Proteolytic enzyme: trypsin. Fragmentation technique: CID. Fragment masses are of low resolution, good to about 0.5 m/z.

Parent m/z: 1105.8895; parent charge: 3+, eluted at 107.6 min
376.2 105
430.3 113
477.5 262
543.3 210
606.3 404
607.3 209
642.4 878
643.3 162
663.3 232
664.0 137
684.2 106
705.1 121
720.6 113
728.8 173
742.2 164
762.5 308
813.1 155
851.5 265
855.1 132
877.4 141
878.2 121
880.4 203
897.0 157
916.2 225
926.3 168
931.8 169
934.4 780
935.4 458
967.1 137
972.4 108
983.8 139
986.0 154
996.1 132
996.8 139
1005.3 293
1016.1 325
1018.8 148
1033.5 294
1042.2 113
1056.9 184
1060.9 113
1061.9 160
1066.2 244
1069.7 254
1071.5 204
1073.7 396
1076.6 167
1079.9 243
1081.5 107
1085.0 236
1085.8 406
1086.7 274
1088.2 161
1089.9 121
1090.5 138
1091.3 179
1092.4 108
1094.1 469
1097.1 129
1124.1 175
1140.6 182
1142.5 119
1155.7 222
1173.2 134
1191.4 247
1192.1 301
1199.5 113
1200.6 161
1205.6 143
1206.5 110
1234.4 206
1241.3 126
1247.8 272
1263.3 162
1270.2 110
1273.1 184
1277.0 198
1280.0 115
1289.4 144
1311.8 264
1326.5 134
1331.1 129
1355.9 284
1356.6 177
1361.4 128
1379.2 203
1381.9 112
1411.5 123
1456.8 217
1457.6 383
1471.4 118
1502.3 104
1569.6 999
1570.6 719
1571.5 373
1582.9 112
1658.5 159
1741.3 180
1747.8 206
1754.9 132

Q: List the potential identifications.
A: {"(+229.16)-AELVPEQEEAMLPVEESEAAGDGVETK(+229.16)": 0.99}

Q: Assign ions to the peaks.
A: [(376.2, "y1"), (430.3, "b2"), (543.3, "b3"), (606.3, "y3"), (607.3, "y3+i"), (642.4, "b4"), (643.3, "b4+i"), (762.5, "y5"), (877.4, "y6"), (934.4, "y7"), (935.4, "y7+i"), (996.1, "y17^2"), (1076.6, "y9"), (1192.1, "b20^2"), (1205.6, "y10"), (1206.5, "y10+i"), (1289.4, "y22^2"), (1355.9, "b24^2"), (1456.8, "b11"), (1569.6, "b12"), (1570.6, "b12+i")]

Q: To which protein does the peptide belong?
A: Nuclear autoantigenic sperm protein (Nasp, Q99MD9), residues 402 to 428.

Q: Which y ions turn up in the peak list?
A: y1, y3, y5, y6, y7, y9, y10, y17 and y22.